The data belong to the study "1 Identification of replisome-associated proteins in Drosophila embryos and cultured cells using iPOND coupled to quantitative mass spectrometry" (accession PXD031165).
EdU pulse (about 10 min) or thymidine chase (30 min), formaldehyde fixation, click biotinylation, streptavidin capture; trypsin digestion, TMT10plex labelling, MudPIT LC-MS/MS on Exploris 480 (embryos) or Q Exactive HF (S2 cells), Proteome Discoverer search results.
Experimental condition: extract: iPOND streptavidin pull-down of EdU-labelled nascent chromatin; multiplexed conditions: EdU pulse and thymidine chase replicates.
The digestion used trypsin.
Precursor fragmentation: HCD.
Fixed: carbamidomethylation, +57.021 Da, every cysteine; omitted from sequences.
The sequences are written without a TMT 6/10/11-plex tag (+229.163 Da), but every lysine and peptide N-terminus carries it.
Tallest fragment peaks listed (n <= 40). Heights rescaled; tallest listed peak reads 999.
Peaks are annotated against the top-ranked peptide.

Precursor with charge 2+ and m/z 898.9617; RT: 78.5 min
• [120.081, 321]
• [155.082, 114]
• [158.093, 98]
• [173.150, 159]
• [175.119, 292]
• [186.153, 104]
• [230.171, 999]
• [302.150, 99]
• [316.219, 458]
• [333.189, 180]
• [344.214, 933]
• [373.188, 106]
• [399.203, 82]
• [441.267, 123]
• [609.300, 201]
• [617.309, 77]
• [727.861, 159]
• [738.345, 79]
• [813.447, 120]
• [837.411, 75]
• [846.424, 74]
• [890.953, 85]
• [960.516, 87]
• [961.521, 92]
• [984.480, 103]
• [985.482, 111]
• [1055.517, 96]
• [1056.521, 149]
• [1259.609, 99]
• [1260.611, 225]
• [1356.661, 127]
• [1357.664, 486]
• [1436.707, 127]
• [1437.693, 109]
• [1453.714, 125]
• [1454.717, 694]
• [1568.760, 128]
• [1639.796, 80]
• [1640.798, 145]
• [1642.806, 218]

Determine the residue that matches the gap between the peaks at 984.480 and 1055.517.
Spacing 71.037 -> alanine (A), residue mass 71.037.

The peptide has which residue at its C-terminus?
That is arginine (R).

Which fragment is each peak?
120.081 -> Imm-F, 155.082 -> internal-PG, 158.093 -> y1-17, 175.119 -> y1, 230.171 -> tag ion, 302.150 -> internal-PGF, 316.219 -> a1, 333.189 -> y3, 344.214 -> b1, 373.188 -> internal-PGFA, 399.203 -> internal-PPGF, 441.267 -> b2, 609.300 -> y5, 617.309 -> internal-PPGFAF, 738.345 -> y6, 813.447 -> b6, 837.411 -> y7, 960.516 -> b7, 961.521 -> b7 iso1, 984.480 -> y8, 985.482 -> y8 iso1, 1055.517 -> y9, 1259.609 -> y11, 1356.661 -> y12, 1453.714 -> y13

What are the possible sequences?
NPPGFAFVEFESAR (99%)